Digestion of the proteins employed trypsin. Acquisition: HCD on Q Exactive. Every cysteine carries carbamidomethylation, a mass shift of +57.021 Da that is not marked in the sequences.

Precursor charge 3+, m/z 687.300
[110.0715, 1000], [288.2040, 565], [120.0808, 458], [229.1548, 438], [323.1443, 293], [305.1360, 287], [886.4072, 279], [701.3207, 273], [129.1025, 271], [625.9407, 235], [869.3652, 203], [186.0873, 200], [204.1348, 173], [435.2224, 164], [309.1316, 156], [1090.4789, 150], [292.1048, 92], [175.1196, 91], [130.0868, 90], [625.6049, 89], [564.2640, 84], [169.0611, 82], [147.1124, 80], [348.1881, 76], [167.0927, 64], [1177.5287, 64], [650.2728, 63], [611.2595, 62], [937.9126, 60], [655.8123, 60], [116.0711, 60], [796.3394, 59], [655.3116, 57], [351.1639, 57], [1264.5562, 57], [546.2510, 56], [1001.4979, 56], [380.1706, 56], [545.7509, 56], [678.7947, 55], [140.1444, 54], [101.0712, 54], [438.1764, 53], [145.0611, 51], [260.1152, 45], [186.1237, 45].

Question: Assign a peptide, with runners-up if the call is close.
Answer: GQHGSGSGQSSGFGQHESGSGK 0.99

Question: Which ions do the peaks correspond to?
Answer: Imm-H 110.0715, Imm-F 120.0808, b3 323.1443, b3-H2O 305.1360, y9 886.4072, y7 701.3207, y1-H2O 129.1025, y19++ 869.3652, b2 186.0873, y2 204.1348, y5 435.2224, y11 1090.4789, y1-NH3 130.0868, y20+++ 625.6049, y6 564.2640, b2-NH3 169.0611, y1 147.1124, y4 348.1881, y12 1177.5287, b8-H2O 650.2728, b7 611.2595, y20++ 937.9126, b9 796.3394, y7++ 351.1639, y13 1264.5562, y6-H2O 546.2510, b4 380.1706, y11++ 545.7509, Imm-Q 101.0712, internal-GS 145.0611, y2-H2O 186.1237